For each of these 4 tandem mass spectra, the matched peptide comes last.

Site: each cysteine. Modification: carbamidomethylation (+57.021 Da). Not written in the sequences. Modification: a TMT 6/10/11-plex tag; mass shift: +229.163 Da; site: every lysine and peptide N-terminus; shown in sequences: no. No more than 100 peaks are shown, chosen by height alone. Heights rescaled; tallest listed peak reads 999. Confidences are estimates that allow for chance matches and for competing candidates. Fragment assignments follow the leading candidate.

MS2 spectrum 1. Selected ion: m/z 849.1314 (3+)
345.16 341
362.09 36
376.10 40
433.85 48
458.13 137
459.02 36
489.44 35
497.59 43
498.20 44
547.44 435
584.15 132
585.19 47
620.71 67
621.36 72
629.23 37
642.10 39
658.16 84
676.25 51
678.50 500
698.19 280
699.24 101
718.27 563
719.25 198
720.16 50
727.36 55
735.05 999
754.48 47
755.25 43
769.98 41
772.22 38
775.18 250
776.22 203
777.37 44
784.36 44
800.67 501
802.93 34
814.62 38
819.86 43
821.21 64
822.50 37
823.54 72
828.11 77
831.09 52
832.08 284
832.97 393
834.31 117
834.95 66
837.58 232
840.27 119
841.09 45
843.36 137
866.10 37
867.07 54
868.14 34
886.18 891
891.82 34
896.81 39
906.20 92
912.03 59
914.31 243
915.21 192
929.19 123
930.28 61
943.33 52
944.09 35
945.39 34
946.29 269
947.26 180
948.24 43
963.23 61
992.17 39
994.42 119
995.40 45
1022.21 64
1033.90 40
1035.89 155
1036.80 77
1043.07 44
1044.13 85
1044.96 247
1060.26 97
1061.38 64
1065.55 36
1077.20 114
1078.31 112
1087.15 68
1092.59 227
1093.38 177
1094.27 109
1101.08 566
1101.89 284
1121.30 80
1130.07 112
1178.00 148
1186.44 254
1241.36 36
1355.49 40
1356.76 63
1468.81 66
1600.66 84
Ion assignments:
y3	345.16
y4	458.13
y6	718.27
y7	775.18
y8	832.08
y9	946.29
y10	1077.20
y15^2	840.27
b3	584.15
b4	698.19
b7	994.42
b8^2	547.44
b10	1355.49
b10^2	678.50
b11	1468.81
b11^2	735.05
b12^2	800.67
b14^2	886.18
b15^2	914.31
b17^2	1044.96
b18^2	1101.08
b19^2	1130.07
b20^2	1186.44
y9-NH3	929.19
y10-NH3	1060.26
y4+i	459.02
b3+i	585.19
b4+i	699.24
y6+i	719.25
y9-NH3+i	930.28
y9+i	947.26
b7+i	995.40
y10-NH3+i	1061.38
Peptide candidates:
* QLLNPAQVFDLMNGGPYLGLR, very high, 99%
Modifications: only the fixed ones | Elemental formula: C113[13C]4H186N29[15N]O31S | Theoretical neutral mass: 2544.3726 Da

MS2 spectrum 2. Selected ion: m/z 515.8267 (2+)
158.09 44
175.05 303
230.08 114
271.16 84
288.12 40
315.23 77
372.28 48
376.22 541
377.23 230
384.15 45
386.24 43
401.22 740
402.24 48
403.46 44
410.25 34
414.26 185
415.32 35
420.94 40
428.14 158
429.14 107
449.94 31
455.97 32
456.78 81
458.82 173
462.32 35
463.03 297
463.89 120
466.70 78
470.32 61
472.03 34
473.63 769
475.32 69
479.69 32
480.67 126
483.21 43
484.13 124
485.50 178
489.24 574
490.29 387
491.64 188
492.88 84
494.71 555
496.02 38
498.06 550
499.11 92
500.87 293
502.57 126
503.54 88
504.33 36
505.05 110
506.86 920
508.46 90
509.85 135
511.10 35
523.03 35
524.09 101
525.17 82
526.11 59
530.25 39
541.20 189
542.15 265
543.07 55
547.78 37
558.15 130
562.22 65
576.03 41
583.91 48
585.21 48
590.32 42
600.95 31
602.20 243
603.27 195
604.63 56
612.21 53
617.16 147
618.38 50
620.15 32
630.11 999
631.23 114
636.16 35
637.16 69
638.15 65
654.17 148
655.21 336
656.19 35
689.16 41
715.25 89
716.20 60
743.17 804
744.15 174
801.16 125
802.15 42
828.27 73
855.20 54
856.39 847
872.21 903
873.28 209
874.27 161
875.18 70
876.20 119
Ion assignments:
y1	175.05
y2	288.12
y3	401.22
y4	530.25
y5	617.16
b2	414.26
b4	630.11
b5	743.17
b6	856.39
y3-NH3	384.15
b3-H2O	483.21
b4-H2O	612.21
a1	315.23
a2	386.24
prec-H2O^2	506.86
y3+i	402.24
b2+i	415.32
b4+i	631.23
b5+i	744.15
Peptide candidates:
* IASEIIR, high, 85%
Modifications: only the fixed ones | Elemental formula: C43[13C]4H84N11[15N]O13 | Theoretical neutral mass: 1029.6385 Da

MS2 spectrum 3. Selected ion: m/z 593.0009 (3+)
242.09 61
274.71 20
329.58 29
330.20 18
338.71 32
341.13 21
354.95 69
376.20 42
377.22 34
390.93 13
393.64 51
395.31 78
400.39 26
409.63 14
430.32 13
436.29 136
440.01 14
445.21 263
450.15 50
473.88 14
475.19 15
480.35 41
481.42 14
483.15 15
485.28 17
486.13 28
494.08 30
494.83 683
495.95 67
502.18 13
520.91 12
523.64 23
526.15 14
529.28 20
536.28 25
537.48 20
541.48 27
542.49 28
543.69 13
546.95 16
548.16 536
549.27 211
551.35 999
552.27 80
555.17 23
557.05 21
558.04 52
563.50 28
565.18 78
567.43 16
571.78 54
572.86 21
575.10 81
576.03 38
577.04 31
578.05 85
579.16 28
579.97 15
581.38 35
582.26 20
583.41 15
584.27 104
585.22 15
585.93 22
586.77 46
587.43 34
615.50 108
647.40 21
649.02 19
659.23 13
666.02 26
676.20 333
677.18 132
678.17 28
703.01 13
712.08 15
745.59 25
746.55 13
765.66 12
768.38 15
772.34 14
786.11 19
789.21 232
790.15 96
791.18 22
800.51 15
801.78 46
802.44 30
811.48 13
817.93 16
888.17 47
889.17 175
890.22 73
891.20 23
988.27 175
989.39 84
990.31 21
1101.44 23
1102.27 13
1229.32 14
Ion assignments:
y4	548.16
y5	676.20
y6	789.21
y6^2	395.31
y8^2	480.35
y9^2	523.64
y10^2	581.38
b6	889.17
b7	988.27
b7^2	494.83
b8	1101.44
b8^2	551.35
b9^2	615.50
b12^2	801.78
b6-H2O^2 or y7-NH3^2	436.29
b6^2 or y7^2	445.21
y4+i	549.27
y5+i	677.18
y6+i	790.15
b6+i	890.22
b7+i	989.39
b8+i	1102.27
Peptide candidates:
* LLCDSAVLQPYLR, very high, 99%
Modifications: only the fixed ones | Elemental formula: C77[13C]4H134N19[15N]O22S | Theoretical neutral mass: 1775.9807 Da

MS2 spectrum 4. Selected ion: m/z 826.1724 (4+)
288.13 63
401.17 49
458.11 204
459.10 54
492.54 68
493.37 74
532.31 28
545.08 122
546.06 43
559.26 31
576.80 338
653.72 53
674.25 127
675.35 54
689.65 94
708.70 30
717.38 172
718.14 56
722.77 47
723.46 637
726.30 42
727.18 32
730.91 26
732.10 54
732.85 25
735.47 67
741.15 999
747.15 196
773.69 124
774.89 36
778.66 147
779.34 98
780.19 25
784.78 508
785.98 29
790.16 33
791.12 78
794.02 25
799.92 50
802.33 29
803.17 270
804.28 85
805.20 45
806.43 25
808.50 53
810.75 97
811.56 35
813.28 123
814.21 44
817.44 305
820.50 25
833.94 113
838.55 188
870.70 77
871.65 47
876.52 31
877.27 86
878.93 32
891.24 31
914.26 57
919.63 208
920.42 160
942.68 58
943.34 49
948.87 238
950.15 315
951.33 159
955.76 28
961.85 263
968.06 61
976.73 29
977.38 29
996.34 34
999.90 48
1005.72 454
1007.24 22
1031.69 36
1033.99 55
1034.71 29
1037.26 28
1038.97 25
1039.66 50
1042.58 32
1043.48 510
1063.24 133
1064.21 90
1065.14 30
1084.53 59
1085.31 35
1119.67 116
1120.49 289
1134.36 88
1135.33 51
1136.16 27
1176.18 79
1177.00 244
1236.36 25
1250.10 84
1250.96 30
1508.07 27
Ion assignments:
y2	288.13
y3	401.17
y4	458.11
y5	545.08
y6	674.25
y7	803.17
y8	950.15
y9	1063.24
y10	1134.36
b9^2	576.80
b16^2	838.55
b17^2	919.63
b18^2	976.73
b19^2	1033.99
b20^2	1084.53
b21^2	1120.49
b22^2	1177.00
b23^2	1250.10
y4+i	459.10
y5+i	546.06
y6+i	675.35
y7+i	804.28
y8+i	951.33
y9+i	1064.21
Peptide candidates:
* AAPEETRPAPGPGSGAYNNTALFEESGLIR, very high, 99%
Modifications: only the fixed ones | Elemental formula: C141[13C]4H226N39[15N]O48 | Theoretical neutral mass: 3300.6578 Da

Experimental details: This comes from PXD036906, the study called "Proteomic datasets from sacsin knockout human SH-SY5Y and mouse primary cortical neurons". In terms of species, the sample is from Mus musculus. Digestion: trypsin. Frag. method: CID. Expect fragment mass errors of up to 0.5 m/z.